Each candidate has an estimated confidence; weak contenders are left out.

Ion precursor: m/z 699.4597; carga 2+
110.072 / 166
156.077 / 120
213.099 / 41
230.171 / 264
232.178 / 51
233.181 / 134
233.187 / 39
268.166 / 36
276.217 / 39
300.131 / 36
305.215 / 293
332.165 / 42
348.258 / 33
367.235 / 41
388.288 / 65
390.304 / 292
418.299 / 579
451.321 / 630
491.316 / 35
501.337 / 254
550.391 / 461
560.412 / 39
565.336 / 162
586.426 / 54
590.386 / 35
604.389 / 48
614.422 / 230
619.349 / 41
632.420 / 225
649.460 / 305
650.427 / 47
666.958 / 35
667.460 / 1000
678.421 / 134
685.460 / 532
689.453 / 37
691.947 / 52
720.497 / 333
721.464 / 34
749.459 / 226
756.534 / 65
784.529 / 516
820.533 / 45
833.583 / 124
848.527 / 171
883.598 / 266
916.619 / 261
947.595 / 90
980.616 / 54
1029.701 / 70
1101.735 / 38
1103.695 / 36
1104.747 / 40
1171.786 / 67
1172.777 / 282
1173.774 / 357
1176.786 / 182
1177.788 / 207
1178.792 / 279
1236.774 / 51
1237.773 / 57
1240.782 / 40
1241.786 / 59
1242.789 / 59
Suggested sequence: [TMTpro]-LM[Oxidation]LAVVK[TMTpro] - 99%
Molecular formula: C52[13C]14H118N10[15N]4O15S
Calculated mass: 1396.8973 Da
Stretches of unproven order: none
Ions assigned:
667.460	prec-CH4SO++
451.321	y(1)+
418.299	b(1)+
685.460	b(4)-CH4SO+
784.529	b(5)-CH4SO+
550.391	y(2)+
720.497	y(4)+
649.460	y(3)+
305.215	cleaved tag
390.304	a(1)+
883.598	b(6)-CH4SO+
916.619	y(6)-CH4SO+
501.337	b(2)-CH4SO+
614.422	b(3)-CH4SO+
749.459	b(4)+
848.527	b(5)+
565.336	b(2)+
678.421	b(3)+
833.583	y(5)+
947.595	b(6)+
980.616	y(6)+
650.427	a(3)+
820.533	a(5)+
332.165	M[Oxidation]LA internal
721.464	a(4)+

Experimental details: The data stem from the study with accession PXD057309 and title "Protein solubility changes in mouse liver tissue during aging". The material is from Mus musculus. Conditions of this sample: run type: fraction series; material: liver; fraction: 22. Digestion was done with trypsin. For these measurements the instrument was Orbitrap Exploris 480 and fragmentation was done by HCD.